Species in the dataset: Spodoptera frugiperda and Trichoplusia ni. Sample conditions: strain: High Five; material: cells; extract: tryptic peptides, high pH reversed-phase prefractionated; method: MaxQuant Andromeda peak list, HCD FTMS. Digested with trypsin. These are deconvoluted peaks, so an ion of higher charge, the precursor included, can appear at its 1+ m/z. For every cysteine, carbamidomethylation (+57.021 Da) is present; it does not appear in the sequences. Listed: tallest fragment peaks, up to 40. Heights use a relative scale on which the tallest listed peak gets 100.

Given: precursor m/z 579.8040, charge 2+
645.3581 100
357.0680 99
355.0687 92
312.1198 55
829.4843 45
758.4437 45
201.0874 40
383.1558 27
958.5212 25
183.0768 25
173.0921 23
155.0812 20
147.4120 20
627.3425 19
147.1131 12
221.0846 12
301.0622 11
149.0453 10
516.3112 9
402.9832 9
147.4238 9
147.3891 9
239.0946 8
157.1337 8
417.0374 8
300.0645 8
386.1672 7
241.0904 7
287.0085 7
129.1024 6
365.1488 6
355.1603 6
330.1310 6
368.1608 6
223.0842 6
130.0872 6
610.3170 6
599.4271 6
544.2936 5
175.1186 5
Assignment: EAEAIEQQIK
Confidence: near certain, 99%
Modifications: none
Molecular formula: C49H83N13O19
Monoisotopic mass: 1157.5928 Da
Precursor mass error: +0.5 ppm
Explained intensity: 54%
Bonds covered: 6 of 9
From protein: Far upstream element-binding protein 3 isoform X1 (LOC113494229, A0A7E5VJ04)
Position in protein: 639-648
Identified fragments:
y5: 645.3581
b3-H2O: 312.1198
y7: 829.4843
y6: 758.4437
b2: 201.0874
b4-H2O: 383.1558
y8: 958.5212
b2-H2O: 183.0768
a2: 173.0921
y5-H2O: 627.3425
y1: 147.1131
y4: 516.3112
internal EQQ: 386.1672
y1-H2O: 129.1024
b3: 330.1310
y1-NH3: 130.0872